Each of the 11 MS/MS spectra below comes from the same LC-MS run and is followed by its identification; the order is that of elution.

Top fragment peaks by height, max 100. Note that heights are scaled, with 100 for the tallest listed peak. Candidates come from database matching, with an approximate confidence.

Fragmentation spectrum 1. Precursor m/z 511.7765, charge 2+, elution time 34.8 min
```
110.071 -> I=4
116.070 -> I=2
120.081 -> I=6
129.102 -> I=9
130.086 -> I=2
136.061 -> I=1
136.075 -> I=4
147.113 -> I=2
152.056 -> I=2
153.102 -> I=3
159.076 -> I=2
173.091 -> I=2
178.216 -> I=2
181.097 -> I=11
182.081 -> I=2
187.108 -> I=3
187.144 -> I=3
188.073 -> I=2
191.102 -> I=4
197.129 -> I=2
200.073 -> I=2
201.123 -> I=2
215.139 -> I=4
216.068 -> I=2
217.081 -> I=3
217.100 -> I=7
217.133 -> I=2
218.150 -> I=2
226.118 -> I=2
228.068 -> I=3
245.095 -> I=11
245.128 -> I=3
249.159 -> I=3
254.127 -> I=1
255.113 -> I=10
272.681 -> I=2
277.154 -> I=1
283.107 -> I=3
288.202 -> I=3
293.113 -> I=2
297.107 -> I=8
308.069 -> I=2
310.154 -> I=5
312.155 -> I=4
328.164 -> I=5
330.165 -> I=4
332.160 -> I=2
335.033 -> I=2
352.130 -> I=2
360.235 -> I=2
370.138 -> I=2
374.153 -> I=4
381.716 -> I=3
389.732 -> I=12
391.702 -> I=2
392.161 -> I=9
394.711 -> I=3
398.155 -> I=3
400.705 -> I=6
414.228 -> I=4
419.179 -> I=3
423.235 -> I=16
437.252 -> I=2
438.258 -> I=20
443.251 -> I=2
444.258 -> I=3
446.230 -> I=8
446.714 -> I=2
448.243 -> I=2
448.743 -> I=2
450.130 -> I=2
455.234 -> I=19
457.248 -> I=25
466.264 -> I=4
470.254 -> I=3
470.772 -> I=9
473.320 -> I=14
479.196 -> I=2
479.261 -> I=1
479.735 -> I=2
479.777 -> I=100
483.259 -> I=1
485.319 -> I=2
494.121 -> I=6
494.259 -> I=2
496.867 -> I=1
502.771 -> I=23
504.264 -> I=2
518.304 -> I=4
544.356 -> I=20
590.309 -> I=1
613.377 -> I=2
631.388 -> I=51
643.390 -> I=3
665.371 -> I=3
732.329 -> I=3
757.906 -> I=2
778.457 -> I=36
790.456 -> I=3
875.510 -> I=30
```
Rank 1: M(ox)PFSAGKRI [0.99]
PTMs: oxidation on M1; Elemental formula: C45H75N13O12S; Error: +0.5 ppm; Matched intensity: 58%
Peak identities:
288.202: y2
473.320: y4
544.356: y5
272.681: y5^2
631.388: y6
778.457: y7
389.732: y7^2
875.510: y8
438.258: y8^2
245.095: b2
392.161: b3
479.196: b4
446.230: b8^2
613.377: y6-H2O
181.097: b2-CH4SO
328.164: b3-CH4SO
374.153: b3-H2O
217.100: a2
479.777: precursor-CH4SO^2
502.771: precursor-H2O^2
332.160: int. PFS
120.081: F immonium

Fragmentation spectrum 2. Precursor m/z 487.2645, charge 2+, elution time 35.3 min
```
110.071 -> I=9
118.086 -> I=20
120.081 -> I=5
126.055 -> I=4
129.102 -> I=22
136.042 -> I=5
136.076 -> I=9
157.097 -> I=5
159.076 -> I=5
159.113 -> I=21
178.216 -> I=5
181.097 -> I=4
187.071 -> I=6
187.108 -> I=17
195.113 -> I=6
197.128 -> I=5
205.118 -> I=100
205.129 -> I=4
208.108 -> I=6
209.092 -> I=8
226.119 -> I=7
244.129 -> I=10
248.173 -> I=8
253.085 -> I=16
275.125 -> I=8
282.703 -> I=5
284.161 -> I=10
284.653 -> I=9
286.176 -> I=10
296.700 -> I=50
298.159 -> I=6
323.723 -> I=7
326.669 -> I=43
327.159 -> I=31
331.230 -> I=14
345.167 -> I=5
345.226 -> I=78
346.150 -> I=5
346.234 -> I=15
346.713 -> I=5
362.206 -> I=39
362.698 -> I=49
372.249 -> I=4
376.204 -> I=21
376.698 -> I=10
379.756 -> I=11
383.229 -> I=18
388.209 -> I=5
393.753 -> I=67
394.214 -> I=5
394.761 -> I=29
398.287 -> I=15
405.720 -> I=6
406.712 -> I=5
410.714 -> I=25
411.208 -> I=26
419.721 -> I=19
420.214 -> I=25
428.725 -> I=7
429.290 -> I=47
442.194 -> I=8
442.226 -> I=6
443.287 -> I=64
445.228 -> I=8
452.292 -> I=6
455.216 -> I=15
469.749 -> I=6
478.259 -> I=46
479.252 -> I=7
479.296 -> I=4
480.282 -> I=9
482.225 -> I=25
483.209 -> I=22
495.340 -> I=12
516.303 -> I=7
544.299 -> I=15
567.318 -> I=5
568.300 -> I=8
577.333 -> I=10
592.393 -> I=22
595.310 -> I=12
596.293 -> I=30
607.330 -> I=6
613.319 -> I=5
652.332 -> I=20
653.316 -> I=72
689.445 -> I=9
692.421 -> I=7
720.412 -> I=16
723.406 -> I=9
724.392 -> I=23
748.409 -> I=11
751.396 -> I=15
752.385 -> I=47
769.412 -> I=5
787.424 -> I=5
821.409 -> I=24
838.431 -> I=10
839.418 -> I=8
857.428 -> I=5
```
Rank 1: QPHHIGVSV [0.98]
PTMs: none; Elemental formula: C43H68N14O12; Error: +0.3 ppm; Matched intensity: 44%; Source protein: Nuclear factor 1 A-type (NFIA, Q12857)
Peak identities:
118.086: y1
205.118: y2
748.409: y7
226.119: b2
613.319: b5
769.412: b7
428.725: b8^2
187.108: y2-H2O
286.176: y3-H2O
208.108: b2-H2O
209.092: b2-NH3
345.167: b3-H2O
346.150: b3-NH3
482.225: b4-H2O
483.209: b4-NH3
595.310: b5-H2O
596.293: b5-NH3
298.159: b5-H2O^2
652.332: b6-H2O
653.316: b6-NH3
326.669: b6-H2O^2
327.159: b6-NH3^2
751.396: b7-H2O
752.385: b7-NH3
376.204: b7-H2O^2
376.698: b7-NH3^2
838.431: b8-H2O
839.418: b8-NH3
419.721: b8-H2O^2
420.214: b8-NH3^2
478.259: precursor-H2O^2
129.102: int. GV-CO
157.097: int. GV
244.129: int. GVS
275.125: int. HH
388.209: int. HHI
445.228: int. HHIG
110.071: H immonium

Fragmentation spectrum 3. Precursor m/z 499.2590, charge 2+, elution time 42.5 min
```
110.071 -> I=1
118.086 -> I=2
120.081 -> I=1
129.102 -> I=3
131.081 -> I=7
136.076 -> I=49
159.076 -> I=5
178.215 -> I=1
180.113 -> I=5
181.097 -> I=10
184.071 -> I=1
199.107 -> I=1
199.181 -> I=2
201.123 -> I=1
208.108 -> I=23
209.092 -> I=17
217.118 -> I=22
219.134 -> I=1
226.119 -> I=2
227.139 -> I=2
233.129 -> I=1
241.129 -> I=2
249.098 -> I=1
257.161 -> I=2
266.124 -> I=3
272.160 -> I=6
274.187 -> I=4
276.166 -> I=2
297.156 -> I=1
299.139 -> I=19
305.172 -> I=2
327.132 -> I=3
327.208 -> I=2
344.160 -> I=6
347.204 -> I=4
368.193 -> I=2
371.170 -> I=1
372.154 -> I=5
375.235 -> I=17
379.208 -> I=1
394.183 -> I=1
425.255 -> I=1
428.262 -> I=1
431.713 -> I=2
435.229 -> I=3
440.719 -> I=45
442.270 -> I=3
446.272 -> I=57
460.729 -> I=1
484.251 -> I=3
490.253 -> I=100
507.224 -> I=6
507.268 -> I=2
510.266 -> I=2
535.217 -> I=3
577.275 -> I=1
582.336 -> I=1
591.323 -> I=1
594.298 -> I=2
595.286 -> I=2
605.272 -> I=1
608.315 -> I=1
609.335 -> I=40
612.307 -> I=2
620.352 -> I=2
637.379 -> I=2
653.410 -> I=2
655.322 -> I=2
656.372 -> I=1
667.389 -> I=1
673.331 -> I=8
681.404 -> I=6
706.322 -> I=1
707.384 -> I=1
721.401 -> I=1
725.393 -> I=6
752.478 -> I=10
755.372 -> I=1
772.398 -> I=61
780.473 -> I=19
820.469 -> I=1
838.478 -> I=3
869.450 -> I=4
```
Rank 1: QPYYATRV [0.99]
PTMs: none; Elemental formula: C46H68N12O13; Error: +0.6 ppm; Matched intensity: 71%; Source protein: Tyrosine-protein phosphatase non-receptor type 6 (PTPN6, P29350)
Peak identities:
118.086: y1
274.187: y2
375.235: y3
446.272: y4
609.335: y5
305.172: y5^2
772.398: y6
869.450: y7
435.229: y7^2
226.119: b2
440.719: b7^2
257.161: y2-NH3
428.262: y4-H2O
591.323: y5-H2O
755.372: y6-NH3
208.108: b2-H2O
209.092: b2-NH3
371.170: b3-H2O
372.154: b3-NH3
535.217: b4-NH3
605.272: b5-H2O
706.322: b6-H2O
431.713: b7-H2O^2
490.253: precursor-H2O^2
299.139: int. YY-CO
327.132: int. YY
136.076: Y immonium

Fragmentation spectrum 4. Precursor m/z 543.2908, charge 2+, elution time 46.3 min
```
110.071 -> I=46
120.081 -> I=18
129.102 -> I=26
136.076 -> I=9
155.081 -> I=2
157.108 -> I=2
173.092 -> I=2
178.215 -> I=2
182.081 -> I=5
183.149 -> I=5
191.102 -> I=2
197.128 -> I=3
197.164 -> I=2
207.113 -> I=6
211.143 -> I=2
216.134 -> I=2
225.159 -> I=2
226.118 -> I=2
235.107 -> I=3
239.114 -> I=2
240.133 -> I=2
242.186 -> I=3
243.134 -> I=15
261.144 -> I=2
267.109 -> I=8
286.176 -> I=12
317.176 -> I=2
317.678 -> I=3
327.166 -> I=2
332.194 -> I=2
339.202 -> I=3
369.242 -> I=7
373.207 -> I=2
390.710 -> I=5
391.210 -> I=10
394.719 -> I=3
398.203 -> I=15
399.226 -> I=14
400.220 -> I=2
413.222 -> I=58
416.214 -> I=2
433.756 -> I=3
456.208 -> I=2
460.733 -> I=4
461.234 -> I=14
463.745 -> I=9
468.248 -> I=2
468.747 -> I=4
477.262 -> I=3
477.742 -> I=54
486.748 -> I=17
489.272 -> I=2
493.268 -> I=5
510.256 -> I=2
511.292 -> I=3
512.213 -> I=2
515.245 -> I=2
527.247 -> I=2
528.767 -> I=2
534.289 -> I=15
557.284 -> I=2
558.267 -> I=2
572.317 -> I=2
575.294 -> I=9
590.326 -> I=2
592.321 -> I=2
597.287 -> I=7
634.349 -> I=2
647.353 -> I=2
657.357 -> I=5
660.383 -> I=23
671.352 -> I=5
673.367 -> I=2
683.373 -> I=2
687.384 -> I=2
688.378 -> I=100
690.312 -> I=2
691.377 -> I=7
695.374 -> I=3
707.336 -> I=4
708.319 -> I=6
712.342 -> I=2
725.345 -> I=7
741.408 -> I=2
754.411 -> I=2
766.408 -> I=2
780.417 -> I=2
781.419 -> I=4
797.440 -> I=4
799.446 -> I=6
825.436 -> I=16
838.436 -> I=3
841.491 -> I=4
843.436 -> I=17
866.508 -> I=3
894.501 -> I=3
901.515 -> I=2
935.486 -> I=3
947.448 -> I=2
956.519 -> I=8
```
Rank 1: RYAPSLHEL [0.99]
PTMs: none; Elemental formula: C49H76N14O14; Error: +0.5 ppm; Matched intensity: 56%; Source protein: T-cell activation inhibitor, mitochondrial (TCAIM, Q8N3R3)
Peak identities:
261.144: y2
398.203: y3
511.292: y4
695.374: y6
766.408: y7
391.210: b3
575.294: b5
688.378: b6
825.436: b7
413.222: b7^2
477.742: b8^2
243.134: y2-H2O
557.284: b5-H2O
558.267: b5-NH3
671.352: b6-NH3
660.383: a6
797.440: a7
534.289: precursor-H2O^2
207.113: int. YA-CO
235.107: int. YA
239.114: int. HE-CO
267.109: int. HE
110.071: H immonium
136.076: Y immonium

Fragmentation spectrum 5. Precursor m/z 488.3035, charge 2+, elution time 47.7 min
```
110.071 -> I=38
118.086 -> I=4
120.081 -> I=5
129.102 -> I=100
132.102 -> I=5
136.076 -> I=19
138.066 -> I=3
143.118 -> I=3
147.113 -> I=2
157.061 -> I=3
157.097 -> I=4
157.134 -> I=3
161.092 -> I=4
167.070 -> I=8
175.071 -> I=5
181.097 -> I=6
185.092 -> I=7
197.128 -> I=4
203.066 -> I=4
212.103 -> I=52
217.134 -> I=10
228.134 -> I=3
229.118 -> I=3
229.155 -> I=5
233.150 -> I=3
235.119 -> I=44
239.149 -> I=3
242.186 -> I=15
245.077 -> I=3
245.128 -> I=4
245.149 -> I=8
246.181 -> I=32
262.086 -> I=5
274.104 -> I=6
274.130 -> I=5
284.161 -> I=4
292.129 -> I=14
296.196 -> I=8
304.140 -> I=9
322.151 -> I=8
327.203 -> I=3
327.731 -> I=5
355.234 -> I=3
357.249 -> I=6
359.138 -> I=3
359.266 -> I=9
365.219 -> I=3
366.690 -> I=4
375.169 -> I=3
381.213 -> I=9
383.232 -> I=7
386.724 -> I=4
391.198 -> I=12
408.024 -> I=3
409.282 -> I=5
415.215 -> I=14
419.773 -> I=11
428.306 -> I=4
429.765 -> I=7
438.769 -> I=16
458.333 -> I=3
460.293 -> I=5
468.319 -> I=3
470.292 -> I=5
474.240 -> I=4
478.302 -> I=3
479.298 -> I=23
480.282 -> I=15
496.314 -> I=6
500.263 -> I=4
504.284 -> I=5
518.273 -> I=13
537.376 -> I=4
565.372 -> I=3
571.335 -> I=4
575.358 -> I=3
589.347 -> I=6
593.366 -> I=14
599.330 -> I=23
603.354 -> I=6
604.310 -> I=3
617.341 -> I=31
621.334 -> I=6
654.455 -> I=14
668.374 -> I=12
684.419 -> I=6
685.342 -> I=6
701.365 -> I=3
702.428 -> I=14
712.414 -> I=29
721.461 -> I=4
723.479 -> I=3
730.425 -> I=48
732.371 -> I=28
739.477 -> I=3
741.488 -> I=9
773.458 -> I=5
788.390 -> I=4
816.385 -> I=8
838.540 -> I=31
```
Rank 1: HPSPVVLKV [0.99]
PTMs: none; Elemental formula: C46H78N12O11; Error: +1.2 ppm; Matched intensity: 48%; Source protein: Mitofusin-2 (MFN2, O95140)
Peak identities:
118.086: y1
246.181: y2
359.266: y3
458.333: y4
654.455: y6
327.731: y6^2
741.488: y7
838.540: y8
419.773: y8^2
235.119: b2
322.151: b3
518.273: b5
617.341: b6
730.425: b7
429.765: b8^2
229.155: y2-NH3
723.479: y7-H2O
304.140: b3-H2O
500.263: b5-H2O
599.330: b6-H2O
712.414: b7-H2O
589.347: a6
702.428: a7
479.298: precursor-H2O^2
284.161: int. SPV
296.196: int. PVV
381.213: int. PSPV
383.232: int. SPVV
409.282: int. PVVL
480.282: int. PSPVV
537.376: int. PVVLK
593.366: int. PSPVVL
110.071: H immonium

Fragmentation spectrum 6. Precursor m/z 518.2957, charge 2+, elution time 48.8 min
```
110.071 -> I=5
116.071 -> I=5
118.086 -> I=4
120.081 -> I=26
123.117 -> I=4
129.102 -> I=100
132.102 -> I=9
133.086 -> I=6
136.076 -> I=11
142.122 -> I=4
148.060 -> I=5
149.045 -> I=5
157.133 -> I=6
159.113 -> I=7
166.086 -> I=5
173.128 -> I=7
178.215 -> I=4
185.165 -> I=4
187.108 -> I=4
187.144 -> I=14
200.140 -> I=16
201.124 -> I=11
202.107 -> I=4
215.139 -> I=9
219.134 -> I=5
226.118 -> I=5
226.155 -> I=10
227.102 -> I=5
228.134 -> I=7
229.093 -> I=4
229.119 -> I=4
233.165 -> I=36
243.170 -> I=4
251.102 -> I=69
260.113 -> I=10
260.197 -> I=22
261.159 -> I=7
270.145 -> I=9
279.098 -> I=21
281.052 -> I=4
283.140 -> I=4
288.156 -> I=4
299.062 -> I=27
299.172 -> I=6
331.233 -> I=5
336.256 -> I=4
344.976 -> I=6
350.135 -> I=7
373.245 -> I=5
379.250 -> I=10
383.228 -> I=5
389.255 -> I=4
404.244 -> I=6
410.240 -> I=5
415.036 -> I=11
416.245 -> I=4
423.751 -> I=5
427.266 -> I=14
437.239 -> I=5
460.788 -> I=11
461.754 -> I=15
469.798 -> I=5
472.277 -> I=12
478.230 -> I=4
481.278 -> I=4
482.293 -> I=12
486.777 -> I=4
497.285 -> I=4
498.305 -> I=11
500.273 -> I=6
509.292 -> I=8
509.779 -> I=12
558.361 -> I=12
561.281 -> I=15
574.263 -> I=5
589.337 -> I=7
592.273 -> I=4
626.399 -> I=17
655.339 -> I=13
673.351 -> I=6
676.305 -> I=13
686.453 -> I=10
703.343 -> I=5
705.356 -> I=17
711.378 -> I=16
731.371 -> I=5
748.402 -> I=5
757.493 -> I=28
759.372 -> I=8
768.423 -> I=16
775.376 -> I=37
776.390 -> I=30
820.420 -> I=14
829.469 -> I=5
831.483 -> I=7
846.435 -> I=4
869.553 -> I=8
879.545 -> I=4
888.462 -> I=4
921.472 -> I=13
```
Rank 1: DYAKNLAKL [0.99]
PTMs: none; Elemental formula: C47H78N12O14; Error: +0.8 ppm; Matched intensity: 30%; Source protein: Growth arrest-specific protein 7 (GAS7, O60861)
Peak identities:
132.102: y1
260.197: y2
331.233: y3
558.361: y5
686.453: y6
757.493: y7
379.250: y7^2
279.098: b2
350.135: b3
478.230: b4
592.273: b5
705.356: b6
776.390: b7
243.170: y2-NH3
574.263: b5-H2O
759.372: b7-NH3
251.102: a2
748.402: a7
509.292: precursor-H2O^2
509.779: precursor-NH3^2
299.172: int. NLA
427.266: int. AKNL
136.076: Y immonium

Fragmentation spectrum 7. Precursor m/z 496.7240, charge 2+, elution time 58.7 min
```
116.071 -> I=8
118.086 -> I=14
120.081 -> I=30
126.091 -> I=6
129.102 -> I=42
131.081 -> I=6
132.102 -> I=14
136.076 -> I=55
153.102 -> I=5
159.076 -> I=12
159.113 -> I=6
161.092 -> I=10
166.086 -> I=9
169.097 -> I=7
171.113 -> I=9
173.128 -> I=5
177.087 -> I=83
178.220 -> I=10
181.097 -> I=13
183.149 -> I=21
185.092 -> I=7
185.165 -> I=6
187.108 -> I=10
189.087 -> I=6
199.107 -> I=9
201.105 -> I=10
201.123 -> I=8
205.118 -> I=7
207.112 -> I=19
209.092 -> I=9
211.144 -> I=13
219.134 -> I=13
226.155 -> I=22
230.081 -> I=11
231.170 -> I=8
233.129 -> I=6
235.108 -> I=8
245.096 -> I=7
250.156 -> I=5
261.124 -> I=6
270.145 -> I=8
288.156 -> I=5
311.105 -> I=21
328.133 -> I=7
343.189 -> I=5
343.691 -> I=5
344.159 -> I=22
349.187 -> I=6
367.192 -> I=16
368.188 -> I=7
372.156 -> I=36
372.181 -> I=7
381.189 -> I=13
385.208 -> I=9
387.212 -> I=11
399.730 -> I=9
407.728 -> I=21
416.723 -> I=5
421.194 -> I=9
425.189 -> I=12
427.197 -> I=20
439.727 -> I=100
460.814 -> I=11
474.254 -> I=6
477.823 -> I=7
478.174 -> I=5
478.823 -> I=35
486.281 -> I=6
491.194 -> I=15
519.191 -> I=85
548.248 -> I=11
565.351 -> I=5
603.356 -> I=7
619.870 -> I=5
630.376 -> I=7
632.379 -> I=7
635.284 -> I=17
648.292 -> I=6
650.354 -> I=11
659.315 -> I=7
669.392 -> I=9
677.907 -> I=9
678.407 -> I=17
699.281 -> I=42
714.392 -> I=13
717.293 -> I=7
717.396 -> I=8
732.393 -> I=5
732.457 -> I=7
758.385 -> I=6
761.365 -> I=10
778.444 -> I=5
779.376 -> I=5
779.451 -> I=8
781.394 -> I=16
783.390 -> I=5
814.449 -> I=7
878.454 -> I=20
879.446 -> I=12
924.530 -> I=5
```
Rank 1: (pyro)-QPYM(ox)PTVSA [0.98]
PTMs: cyclisation to pyroglutamate on the N-terminus and oxidation on M4; Elemental formula: C44H65N9O15S; Error: +1.4 ppm; Matched intensity: 30%; Source protein: Methionine--tRNA ligase, cytoplasmic (MARS1, P56192)
Peak identities:
177.087: y2
474.254: y5
209.092: b2
372.156: b3
519.191: b4
717.293: b6
159.076: y2-H2O
699.281: b6-H2O
181.097: a2
344.159: a3
491.194: a4
270.145: int. TVS-H2O
288.156: int. TVS
385.208: int. PTVS
136.076: Y immonium

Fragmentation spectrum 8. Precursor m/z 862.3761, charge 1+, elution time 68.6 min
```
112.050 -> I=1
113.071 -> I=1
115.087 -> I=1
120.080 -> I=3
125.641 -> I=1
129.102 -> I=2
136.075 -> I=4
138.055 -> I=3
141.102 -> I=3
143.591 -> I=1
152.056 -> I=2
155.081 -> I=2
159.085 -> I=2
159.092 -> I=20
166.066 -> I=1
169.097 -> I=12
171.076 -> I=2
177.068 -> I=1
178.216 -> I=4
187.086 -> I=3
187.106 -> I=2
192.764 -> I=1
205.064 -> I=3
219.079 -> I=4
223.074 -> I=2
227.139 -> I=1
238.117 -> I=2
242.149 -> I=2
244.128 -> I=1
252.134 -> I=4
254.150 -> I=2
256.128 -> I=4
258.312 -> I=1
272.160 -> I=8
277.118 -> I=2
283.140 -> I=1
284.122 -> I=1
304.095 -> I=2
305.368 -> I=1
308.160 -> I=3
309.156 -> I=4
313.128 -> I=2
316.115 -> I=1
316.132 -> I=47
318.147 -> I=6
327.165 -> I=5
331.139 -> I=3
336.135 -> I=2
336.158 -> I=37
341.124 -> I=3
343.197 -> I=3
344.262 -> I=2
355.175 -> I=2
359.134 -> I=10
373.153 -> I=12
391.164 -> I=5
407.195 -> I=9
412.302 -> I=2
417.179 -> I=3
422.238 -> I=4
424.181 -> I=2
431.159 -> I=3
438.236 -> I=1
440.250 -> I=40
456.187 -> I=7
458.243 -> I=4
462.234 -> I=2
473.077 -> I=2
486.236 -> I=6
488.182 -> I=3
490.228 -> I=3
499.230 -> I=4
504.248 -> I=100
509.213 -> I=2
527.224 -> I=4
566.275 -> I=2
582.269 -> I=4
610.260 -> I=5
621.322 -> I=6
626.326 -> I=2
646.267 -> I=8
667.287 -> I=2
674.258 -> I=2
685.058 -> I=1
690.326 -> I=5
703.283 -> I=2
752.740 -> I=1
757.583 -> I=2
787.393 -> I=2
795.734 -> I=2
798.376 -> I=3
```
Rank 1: DGWPAM(ox)GI [0.99]
PTMs: oxidation on M6; Elemental formula: C38H55N9O12S; Error: -0.3 ppm; Matched intensity: 67%; Source protein: Probable ATP-dependent RNA helicase DDX5 (DDX5, P17844)
Peak identities:
336.158: y3
407.195: y4
504.248: y5
690.326: y6
359.134: b3
456.187: b4
527.224: b5
674.258: b6
272.160: y3-CH4SO
318.147: y3-H2O
343.197: y4-CH4SO
440.250: y5-CH4SO
626.326: y6-CH4SO
509.213: b5-H2O
610.260: b6-CH4SO
667.287: b7-CH4SO
331.139: a3
499.230: a5
646.267: a6
798.376: precursor-CH4SO
316.132: int. PAM(ox)
355.175: int. WPA
373.153: int. PAM(ox)G
159.092: W immonium

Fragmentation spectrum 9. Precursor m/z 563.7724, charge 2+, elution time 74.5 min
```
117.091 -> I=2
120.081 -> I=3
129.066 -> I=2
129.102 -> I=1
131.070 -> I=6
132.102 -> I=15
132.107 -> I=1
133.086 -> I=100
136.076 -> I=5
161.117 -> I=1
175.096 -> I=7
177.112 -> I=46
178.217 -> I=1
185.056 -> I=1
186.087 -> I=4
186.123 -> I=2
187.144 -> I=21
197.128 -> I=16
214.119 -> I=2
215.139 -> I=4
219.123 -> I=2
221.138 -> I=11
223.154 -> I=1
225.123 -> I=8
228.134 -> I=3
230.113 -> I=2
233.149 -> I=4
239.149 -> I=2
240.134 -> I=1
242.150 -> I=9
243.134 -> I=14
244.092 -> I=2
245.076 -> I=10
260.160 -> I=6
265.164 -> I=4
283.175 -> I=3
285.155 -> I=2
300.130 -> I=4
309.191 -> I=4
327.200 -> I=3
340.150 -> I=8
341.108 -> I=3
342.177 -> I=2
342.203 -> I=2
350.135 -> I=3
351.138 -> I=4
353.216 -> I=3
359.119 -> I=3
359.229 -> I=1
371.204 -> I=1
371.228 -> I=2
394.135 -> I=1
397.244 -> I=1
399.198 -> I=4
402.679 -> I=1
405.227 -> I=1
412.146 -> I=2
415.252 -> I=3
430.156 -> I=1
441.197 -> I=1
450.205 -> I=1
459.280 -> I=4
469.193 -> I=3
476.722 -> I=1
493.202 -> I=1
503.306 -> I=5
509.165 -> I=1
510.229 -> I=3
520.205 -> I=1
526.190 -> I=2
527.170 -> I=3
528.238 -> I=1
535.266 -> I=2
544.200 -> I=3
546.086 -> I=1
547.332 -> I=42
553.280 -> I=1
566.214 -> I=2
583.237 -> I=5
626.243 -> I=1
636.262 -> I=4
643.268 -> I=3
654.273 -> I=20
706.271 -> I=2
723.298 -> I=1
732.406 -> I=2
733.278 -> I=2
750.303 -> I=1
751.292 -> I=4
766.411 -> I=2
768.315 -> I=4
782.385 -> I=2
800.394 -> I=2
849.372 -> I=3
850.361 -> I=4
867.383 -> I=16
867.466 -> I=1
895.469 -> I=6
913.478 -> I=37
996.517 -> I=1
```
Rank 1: (pyro)-QLDENANVQL [0.99]
PTMs: cyclisation to pyroglutamate on the N-terminus; Elemental formula: C47H75N13O19; Error: +0.0 ppm; Matched intensity: 28%; Source protein: Cytochrome P450 1A1 (CYP1A1, P04798)
Peak identities:
132.102: y1
260.160: y2
359.229: y3
225.123: b2
340.150: b3
469.193: b4
583.237: b5
654.273: b6
768.315: b7
867.383: b8
242.150: y2-H2O
243.134: y2-NH3
342.203: y3-NH3
566.214: b5-NH3
636.262: b6-H2O
750.303: b7-H2O
751.292: b7-NH3
849.372: b8-H2O
850.361: b8-NH3
197.128: a2
441.197: a4
285.155: int. ANV
300.130: int. NAN
341.108: int. DEN-H2O
342.177: int. NVQ
359.119: int. DEN
399.198: int. NANV
430.156: int. DENA
Probably mixed in: TIFDRVYTI, 2+, precursor 564.31. Ions: b2 215.139, y2 233.149, b6 732.406, y6 766.411, b7 895.469, y7 913.478, b8 996.517

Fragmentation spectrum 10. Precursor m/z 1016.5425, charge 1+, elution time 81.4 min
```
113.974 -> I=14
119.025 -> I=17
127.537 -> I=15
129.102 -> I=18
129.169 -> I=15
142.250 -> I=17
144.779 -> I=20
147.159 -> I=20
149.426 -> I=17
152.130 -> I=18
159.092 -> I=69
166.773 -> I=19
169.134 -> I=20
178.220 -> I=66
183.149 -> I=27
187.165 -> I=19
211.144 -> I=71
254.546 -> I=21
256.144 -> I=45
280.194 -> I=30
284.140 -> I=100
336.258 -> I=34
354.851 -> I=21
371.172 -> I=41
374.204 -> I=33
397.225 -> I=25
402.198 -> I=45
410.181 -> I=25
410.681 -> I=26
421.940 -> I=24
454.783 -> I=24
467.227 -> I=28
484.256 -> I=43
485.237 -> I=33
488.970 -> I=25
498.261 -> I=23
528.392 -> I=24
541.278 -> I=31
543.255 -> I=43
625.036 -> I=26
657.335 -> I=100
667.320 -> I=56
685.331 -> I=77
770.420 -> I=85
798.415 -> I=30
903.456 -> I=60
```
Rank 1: LPWSGSGLTV [0.99]
PTMs: none; Elemental formula: C47H73N11O14; Error: +1.4 ppm; Matched intensity: 44%; Source protein: Acetyl-CoA carboxylase 2 (ACACB, O00763)
Peak identities:
903.456: y9
211.144: b2
397.225: b3
484.256: b4
541.278: b5
685.331: b7
798.415: b8
667.320: b7-H2O
183.149: a2
657.335: a7
770.420: a8
371.172: int. PWS
159.092: W immonium

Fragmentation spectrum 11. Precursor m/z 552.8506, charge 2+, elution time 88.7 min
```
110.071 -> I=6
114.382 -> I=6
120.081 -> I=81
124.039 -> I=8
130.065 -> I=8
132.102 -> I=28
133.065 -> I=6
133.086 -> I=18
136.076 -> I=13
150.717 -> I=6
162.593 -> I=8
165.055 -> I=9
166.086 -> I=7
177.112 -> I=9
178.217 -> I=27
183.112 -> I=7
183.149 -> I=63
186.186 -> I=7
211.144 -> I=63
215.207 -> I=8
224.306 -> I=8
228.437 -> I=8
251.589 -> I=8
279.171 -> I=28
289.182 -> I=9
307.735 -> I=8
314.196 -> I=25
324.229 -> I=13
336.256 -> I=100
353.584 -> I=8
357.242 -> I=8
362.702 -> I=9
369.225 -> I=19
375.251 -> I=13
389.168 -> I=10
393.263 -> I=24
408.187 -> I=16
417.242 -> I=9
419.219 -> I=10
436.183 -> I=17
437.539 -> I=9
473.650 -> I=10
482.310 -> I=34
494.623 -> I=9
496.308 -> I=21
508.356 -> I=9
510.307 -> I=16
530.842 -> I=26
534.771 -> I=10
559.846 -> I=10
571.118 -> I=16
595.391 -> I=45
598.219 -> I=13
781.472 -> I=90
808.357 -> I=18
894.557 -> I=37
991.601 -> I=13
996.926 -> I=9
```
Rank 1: LPIWLIPRP [0.99]
PTMs: none; Elemental formula: C56H89N13O10; Error: +1.0 ppm; Matched intensity: 36%; Source protein: Dolichol kinase (DOLK, Q9UPQ8)
Peak identities:
369.225: y3
482.310: y4
595.391: y5
781.472: y6
894.557: y7
991.601: y8
496.308: y8^2
211.144: b2
324.229: b3
510.307: b4
183.149: a2

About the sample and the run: Species of origin: Homo sapiens. Conditions of this sample: extract: HLA-I bound peptides (immunoprecipitation). Digestion: none; peptides measured without protease treatment. The measurements used Orbitrap Fusion Lumos as the mass spectrometer and HCD for fragmentation.